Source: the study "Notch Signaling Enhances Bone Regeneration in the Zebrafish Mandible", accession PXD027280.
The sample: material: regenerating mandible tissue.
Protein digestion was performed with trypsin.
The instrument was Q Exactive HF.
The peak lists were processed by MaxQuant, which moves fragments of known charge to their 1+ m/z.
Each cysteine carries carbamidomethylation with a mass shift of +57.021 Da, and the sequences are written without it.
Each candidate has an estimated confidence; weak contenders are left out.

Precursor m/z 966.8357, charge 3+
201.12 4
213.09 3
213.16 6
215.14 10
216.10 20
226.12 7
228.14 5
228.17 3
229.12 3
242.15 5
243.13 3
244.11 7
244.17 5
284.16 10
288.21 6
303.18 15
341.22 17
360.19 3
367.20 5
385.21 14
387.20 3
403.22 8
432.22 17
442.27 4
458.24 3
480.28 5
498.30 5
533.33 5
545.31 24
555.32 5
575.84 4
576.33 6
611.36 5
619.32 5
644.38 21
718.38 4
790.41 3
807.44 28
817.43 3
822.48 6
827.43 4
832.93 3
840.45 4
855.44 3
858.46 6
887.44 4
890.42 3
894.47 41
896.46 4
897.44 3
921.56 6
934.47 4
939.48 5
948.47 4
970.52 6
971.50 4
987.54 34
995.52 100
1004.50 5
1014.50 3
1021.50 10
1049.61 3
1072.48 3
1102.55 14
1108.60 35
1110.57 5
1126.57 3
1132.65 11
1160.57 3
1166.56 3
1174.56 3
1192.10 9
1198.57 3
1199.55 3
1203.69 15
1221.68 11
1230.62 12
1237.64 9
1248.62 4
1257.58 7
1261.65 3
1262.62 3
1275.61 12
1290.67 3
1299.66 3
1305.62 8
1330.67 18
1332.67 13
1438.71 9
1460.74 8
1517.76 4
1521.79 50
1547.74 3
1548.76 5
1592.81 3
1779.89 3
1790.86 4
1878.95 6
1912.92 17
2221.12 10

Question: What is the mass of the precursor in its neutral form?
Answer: 2897.485 Da, the result of (m/z minus 1.00728) times 3.

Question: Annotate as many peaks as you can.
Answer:
y2+ 303.18
y3+ 432.22
y4+ 545.31
y5+ 644.38
y6+ 807.44
y7+ 894.47
y8+ 995.52
y9+ 1108.60
y10+ 1237.64
y10++ 619.32
y13+ 1438.71
y17+ 1912.92
y21++ 1192.10
y22++ 1248.62
b4+ 403.22
b8+ 858.46
b17+ 1790.86
y6-NH3+ 790.41
y17-NH3++ 948.47
y23-NH3++ 1290.67
b3-H2O+ 284.16
b4-H2O+ 385.21
b5-H2O+ 498.30
b6-H2O+ 555.32
b8-H2O+ 840.45
b17-NH3++ 887.44
internal SI 201.12
internal VI 213.16
internal IT 215.14
internal VK 228.17
internal EI 243.13
internal GW 244.11
internal PVY 360.19

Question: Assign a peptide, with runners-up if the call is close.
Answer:
1. TSITLGWVKPVYDGGSEITSYVIEQR, probability 99%

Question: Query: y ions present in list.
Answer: y2, y3, y4, y5, y6, y7, y8, y9, y10, y13, y17, y21 and y22.

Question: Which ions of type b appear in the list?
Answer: b4, b8 and b17.